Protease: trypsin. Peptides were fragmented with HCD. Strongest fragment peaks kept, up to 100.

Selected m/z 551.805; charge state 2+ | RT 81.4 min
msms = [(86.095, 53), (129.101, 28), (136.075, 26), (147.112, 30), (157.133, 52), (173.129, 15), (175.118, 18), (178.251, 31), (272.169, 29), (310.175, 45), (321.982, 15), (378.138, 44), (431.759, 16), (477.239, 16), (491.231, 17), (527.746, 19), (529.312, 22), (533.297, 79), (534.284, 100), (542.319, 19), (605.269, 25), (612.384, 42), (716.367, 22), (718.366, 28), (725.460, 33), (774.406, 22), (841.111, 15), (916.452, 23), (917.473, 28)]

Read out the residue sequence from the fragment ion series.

Neutral mass 1101.595 Da (precursor m/z 551.805, 2+).

Beginning at water plus a proton (19.018), read the y ions from the C-terminus:
y1 175.118: +156.100 = R
y2 272.169: +97.051 = P
y 612.384: +340.215 = residues left unassigned
y 725.460: +113.076 = L/I
The gap from the last y ion to the whole peptide (MH+) is 377.14, which corresponds to residues left unassigned

b-ion series, N-terminus onward, starting at 1.007 (a proton):
b 378.138: +377.131 = residues left unassigned
b 491.231: +113.093 = L/I
b 605.269: +114.038 = N
b 718.366: +113.097 = L/I
Taking water and the last b ion from MH+ leaves 366.23 = residues left unassigned

Given the precursor mass, the b ion at 718.366 and the y ion at 272.169 break bonds that are 113.07 apart: L/I

So far the sequence reads [gap 377.131]LNLLPR, with masses in place of the unread parts. Mass does not tell L from I, so L stands for either.

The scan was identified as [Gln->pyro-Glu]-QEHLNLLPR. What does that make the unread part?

377.131: [Gln->pyro-Glu]-QEH, 377.134 by calculation
Calculated mass 1101.593 Da; observed 1101.595 Da.

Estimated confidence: almost certain
What each peak is: 86.095 [Imm-L/I], 175.118 [y1], 272.169 [y2], 378.138 [b3], 431.759 [y7(2+)], 491.231 [b4], 605.269 [b5], 612.384 [y5], 718.366 [b6], 725.460 [y6]